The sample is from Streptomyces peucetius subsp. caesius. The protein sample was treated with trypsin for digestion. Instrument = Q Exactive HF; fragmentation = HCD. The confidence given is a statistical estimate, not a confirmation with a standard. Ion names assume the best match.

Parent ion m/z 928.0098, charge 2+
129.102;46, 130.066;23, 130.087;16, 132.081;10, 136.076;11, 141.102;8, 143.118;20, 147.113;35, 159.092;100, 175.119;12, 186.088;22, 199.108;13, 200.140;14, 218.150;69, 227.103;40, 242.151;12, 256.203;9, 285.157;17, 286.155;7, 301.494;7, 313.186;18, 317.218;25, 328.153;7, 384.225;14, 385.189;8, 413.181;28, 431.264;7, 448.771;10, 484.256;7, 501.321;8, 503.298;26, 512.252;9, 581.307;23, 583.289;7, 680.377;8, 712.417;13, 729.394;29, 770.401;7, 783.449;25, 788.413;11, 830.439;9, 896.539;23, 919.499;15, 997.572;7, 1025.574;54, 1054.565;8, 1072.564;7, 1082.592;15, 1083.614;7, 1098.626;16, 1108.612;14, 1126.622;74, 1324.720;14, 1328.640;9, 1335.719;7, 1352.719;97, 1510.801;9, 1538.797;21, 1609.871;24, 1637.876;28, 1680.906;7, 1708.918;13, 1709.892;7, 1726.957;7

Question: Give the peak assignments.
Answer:
mz,ion
129.10,y1-H2O
130.09,y1-NH3
147.11,y1
159.09,imm(W)
199.11,int TP
200.14,y2-H2O
218.15,y2
227.10,int PE
285.16,int NLG
286.16,int WV
317.22,y3
328.15,int ETP
384.23,int VNLG
413.18,int PEW
448.77,b9(2+)
503.30,y4
512.25,int PEWV
583.29,int PEWVA
712.42,b7
729.39,y6
783.45,b8
830.44,y7
896.54,b9
919.50,p-NH3(2+)
1025.57,b10
1054.57,y9-H2O
1072.56,y9
1098.63,a11
1108.61,b11-H2O
1126.62,b11
1324.72,a13
1352.72,b13
1510.80,a14
1538.80,b14
1609.87,a15
1637.88,b15
1680.91,y16-H2O
1708.92,b16

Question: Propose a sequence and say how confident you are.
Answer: RVNLGTAALETPEWVAK
Confidence: 99%

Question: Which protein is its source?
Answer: Phosphoribosyl isomerase A (priA, A0ABY6I3N4), residues 100 to 116.